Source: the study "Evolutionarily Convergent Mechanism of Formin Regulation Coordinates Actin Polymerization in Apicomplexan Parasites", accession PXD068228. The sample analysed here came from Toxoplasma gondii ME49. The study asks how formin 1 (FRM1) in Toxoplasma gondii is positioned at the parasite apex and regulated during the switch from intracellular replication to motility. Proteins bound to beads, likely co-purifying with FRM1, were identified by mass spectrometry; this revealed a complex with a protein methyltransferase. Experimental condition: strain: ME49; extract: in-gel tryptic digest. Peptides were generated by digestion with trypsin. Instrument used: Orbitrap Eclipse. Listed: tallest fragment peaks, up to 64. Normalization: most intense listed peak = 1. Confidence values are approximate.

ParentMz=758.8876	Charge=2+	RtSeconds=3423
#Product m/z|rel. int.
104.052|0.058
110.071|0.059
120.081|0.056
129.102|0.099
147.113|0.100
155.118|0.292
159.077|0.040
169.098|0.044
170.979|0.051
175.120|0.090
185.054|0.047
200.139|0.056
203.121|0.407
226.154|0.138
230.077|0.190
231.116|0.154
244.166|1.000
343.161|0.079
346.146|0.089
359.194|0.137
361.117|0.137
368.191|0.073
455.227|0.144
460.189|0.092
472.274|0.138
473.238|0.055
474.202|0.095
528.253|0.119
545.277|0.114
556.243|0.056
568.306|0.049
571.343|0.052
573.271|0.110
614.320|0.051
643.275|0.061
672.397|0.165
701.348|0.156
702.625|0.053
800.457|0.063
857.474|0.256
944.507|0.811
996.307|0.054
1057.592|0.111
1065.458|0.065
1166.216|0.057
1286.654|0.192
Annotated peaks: y1 +K at 147.113 | y2 +P at 244.166 | y3 +D at 359.194 | y4 +I at 472.274 | y5 +V at 571.343 | y6 +T at 672.397 | y7 +Q at 800.457 | y8 +G at 857.474 | y9 +S at 944.507 | y10 +L at 1057.592 | y12 +DN at 1286.654 | b2 +VM at 231.116 | b3 +D at 346.146 | b4 +N at 460.189 | b5 +L at 573.271 | y1-H2O at 129.102 | y2-H2O at 226.154 | b5-NH3 at 556.243 | b6-NH3 at 643.275 | a2 at 203.121 | a5 at 545.277 | int(DN) at 230.077 | int(DNL) at 343.161 | int(MDN) at 361.117 | int(MDNL) at 474.202 | M immonium at 104.052
Leading candidate: VMDNLSGQTVIDPK 99%
PTMs: none; Calculated monoisotopic mass: 1515.7603 Da; Matched intensity: 75%; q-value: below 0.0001; Protein: U5 snRNP-associated subunit, putative (TGME49_205220, S8F2L2); Neutral mass: 1515.761 Da; Residues the ladder does not order: V1-M2